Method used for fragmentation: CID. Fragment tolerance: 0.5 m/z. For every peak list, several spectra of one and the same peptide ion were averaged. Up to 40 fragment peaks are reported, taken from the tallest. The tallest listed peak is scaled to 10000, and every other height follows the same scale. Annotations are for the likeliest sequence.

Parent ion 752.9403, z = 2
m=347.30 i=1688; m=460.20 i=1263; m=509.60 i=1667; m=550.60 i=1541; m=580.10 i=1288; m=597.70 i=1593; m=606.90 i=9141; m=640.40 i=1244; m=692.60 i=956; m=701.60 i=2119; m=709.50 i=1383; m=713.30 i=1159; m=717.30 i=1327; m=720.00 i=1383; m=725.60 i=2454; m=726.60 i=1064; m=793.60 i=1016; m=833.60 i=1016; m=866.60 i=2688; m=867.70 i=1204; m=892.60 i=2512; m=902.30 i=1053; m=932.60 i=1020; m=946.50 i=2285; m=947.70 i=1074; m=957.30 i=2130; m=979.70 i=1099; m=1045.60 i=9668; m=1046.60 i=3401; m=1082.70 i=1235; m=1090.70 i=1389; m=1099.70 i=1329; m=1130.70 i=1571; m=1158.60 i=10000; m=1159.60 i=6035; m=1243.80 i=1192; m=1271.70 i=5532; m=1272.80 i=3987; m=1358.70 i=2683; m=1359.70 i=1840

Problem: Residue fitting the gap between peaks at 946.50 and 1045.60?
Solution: The difference is 99.10, which corresponds to valine (V), residue mass 99.07.

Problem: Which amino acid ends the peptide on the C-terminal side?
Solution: K = lysine.

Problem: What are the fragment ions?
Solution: y3 +LSK 347.30, y4 +I 460.20, y10 1099.70, y10²⁺ 550.60, y11²⁺ +I 606.90, b8 946.50, b9 +V 1045.60, b10 +I 1158.60, b11 +L 1271.70, b12 +S 1358.70, y10-NH3 1082.70, a10 1130.70, b9 M+1 1046.60, b10 M+1 1159.60, b11 M+1 1272.80, b12 M+1 1359.70

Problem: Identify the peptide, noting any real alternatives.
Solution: YEIPRSSIVILSK [firm, 99%]